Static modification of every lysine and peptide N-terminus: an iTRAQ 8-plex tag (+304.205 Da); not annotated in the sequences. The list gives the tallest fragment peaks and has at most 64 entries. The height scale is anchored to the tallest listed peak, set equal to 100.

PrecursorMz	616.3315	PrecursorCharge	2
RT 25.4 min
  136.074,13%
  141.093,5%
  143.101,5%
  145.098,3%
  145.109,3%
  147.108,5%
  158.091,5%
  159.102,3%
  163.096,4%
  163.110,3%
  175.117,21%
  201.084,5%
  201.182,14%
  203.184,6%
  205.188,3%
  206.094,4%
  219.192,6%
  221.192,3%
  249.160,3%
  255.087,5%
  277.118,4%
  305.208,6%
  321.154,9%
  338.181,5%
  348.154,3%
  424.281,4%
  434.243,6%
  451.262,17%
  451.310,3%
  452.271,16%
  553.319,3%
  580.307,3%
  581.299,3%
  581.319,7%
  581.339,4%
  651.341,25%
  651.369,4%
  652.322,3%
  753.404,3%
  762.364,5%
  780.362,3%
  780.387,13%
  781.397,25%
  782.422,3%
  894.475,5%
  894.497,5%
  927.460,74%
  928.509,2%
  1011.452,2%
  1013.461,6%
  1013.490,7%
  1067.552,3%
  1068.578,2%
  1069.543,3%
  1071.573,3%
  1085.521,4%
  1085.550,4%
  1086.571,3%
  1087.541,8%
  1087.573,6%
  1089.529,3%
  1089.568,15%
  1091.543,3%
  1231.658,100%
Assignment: FEAELYR (firm)
Mods: only the fixed ones; Molecular formula: C50[13C]7H86N13[15N]O16; Monoisotopic mass: 1230.6551 Da; From protein: A-type ATP synthase subunit C (atpC, A0A097QSH2); Residues whose order the peaks leave open: none
Ion assignments:
  136.074,13% = immonium Y
  141.093,5% = n/a
  143.101,5% = n/a
  145.098,3% = n/a
  145.109,3% = n/a
  147.108,5% = n/a
  158.091,5% = y1-NH3
  159.102,3% = n/a
  163.096,4% = n/a
  163.110,3% = n/a
  175.117,21% = y1
  201.084,5% = n/a
  201.182,14% = n/a
  203.184,6% = n/a
  205.188,3% = n/a
  206.094,4% = n/a
  219.192,6% = n/a
  221.192,3% = n/a
  249.160,3% = n/a
  255.087,5% = n/a
  277.118,4% = n/a
  305.208,6% = intact tag
  321.154,9% = y2-NH3
  338.181,5% = y2
  348.154,3% = n/a
  424.281,4% = a1
  434.243,6% = y3-NH3
  451.262,17% = y3
  451.310,3% = n/a
  452.271,16% = b1
  553.319,3% = a2
  580.307,3% = y4
  581.299,3% = n/a
  581.319,7% = b2
  581.339,4% = n/a
  651.341,25% = y5
  651.369,4% = n/a
  652.322,3% = n/a
  753.404,3% = a4
  762.364,5% = y6-H2O
  780.362,3% = n/a
  780.387,13% = y6
  781.397,25% = b4
  782.422,3% = n/a
  894.475,5% = b5
  894.497,5% = n/a
  927.460,74% = n/a
  928.509,2% = n/a
  1011.452,2% = n/a
  1013.461,6% = n/a
  1013.490,7% = n/a
  1067.552,3% = n/a
  1068.578,2% = n/a
  1069.543,3% = n/a
  1071.573,3% = n/a
  1085.521,4% = n/a
  1085.550,4% = n/a
  1086.571,3% = n/a
  1087.541,8% = n/a
  1087.573,6% = n/a
  1089.529,3% = n/a
  1089.568,15% = n/a
  1091.543,3% = n/a
  1231.658,100% = parent

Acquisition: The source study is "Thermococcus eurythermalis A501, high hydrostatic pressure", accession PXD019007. Material from Thermococcus eurythermalis was analysed. Conditions of this sample: strain: A501; material: cells; medium: Thermococcales rich medium; genome: CP008887-CP008888. Digested with trypsin. Analysis was carried out on TripleTOF 5600.